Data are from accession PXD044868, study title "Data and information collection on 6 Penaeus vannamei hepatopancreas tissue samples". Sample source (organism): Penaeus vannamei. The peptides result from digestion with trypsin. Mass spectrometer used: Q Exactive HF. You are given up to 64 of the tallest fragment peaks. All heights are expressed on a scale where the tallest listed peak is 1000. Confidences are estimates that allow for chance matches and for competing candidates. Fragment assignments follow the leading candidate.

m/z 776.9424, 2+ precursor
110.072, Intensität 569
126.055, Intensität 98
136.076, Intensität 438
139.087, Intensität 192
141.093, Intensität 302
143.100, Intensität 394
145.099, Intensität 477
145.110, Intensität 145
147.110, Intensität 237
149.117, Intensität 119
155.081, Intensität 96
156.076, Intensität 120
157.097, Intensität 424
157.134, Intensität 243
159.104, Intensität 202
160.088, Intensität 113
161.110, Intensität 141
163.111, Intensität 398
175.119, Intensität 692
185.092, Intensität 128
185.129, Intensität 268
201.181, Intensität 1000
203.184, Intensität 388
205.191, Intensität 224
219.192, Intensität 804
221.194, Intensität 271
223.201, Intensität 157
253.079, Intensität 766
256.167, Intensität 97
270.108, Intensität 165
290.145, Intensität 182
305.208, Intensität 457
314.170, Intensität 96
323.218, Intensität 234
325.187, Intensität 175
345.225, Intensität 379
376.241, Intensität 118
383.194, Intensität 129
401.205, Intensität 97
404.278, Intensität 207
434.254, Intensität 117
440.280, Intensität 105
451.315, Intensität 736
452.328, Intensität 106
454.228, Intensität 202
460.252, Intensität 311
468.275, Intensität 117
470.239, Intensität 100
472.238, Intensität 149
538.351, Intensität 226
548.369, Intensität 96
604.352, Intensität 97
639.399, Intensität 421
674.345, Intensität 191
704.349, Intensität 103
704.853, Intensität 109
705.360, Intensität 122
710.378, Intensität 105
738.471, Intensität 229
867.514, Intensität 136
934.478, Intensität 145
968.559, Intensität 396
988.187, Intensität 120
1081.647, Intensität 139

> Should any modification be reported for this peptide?
Yes, this peptide carries an iTRAQ 8-plex tag on K12.

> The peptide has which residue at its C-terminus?
K (lysine).

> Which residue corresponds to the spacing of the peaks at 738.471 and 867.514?
Gap 129.043: glutamate (E), residue mass 129.043.

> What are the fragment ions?
  451.315 y1
  538.351 y2
  639.399 y3
  738.471 y4
  867.514 y5
  968.559 y6
  1081.647 y7
  185.129 b2
  314.170 b3
  401.205 b4
  472.238 b5
  383.194 b4-H2O
  454.228 b5-H2O
  157.134 a2

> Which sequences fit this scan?
ALESAITEVTSK[iTRAQ8plex] (confidence 99%)